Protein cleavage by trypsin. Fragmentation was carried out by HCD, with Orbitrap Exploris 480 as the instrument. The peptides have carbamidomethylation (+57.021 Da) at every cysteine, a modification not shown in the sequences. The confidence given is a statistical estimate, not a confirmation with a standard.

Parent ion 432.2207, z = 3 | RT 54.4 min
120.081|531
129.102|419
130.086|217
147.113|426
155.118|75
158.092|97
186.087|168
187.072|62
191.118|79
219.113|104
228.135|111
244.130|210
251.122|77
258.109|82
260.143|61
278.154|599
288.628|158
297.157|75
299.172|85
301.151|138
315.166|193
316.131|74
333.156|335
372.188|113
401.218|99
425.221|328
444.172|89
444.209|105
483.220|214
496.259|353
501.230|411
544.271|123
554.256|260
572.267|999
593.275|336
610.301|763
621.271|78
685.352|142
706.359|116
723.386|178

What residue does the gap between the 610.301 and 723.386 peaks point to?
A gap of 113.085 fits leucine or isoleucine (L/I), residue mass 113.084.

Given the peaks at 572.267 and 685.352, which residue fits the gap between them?
The gap amounts to 113.085; the matching residue is leucine or isoleucine (L/I) at residue mass 113.084.

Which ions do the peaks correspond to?
y(1) +K (147.113), y(2) +M (278.154), y(3) +F (425.221), y(4) +A (496.259), y(5) +N (610.301), y(6) +L (723.386), b(2) +KD (244.130), b(3) +A (315.166), b(4) +E (444.209), b(5) +G (501.230), b(5)^2 (251.122), b(6) +A (572.267), b(7) +L (685.352), y(1)-H2O (129.102), y(1)-NH3 (130.086), y(2)-H2O (260.143), y(5)-NH3 (593.275), y(6)-NH3 (706.359), b(3)-H2O (297.157), b(5)-H2O (483.220), b(6)-H2O (554.256), a(6) (544.271), int. NA-CO (158.092), int. NA (186.087), int. DA (187.072), int. AF-CO (191.118), int. AF (219.113), int. LN (228.135), int. AEG (258.109), int. ALN (299.172), int. NAF (333.156), F immonium (120.081)

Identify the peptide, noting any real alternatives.
1. KDAEGALNAFMK | confident

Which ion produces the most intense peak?
m/z 572.267 is identified as b(6), representing the first 6 residues (KDAEGA), charge 1+.

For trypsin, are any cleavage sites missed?
1 found, after K1.

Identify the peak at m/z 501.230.
The ion b(5) gives the peak at m/z 501.230; it corresponds to the first 5 residues (KDAEG), charge 1+.